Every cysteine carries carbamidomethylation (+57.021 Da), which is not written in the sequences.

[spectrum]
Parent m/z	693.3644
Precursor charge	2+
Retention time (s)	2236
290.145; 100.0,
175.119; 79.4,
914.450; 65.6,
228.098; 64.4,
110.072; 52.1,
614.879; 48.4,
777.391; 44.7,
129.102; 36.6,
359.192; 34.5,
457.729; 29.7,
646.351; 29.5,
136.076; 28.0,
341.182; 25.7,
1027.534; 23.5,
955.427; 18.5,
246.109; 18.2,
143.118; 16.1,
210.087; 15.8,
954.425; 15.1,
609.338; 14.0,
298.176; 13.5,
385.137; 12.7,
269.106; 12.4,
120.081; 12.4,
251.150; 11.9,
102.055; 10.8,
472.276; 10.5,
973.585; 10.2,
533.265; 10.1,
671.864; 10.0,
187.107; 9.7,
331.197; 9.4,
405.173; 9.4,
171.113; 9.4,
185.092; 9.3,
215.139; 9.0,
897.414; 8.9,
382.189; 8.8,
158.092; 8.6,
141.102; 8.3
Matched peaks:
ion	m/z
y1	175.12
y2	290.15
y3	405.17
y4	533.27
y5	646.35
y6	777.39
y7	914.45
y7^2+	457.73
y8	1027.53
b2	246.11
b3	359.19
b4	472.28
b5	609.34
y1-17	158.09
b2-18	228.10
b3-18	341.18
a3	331.20
TL internal	215.14
LH internal	251.15
HM internal	269.11
LHM internal	382.19
imm H	110.07
Proposed sequence: [Carbamyl]-TTLLHMLKDDR, very strong, 99%
Formula: C58H100N18O19S
Calculated mass: 1384.7133 Da
Precursor error: +0.7 ppm
Matched intensity: 70%
Bond coverage: 9 of 10
Order not fixed by the main ion series: T1-T2

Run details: organism=Homo sapiens. Digestion protease: trypsin. Fragmentation technique: HCD.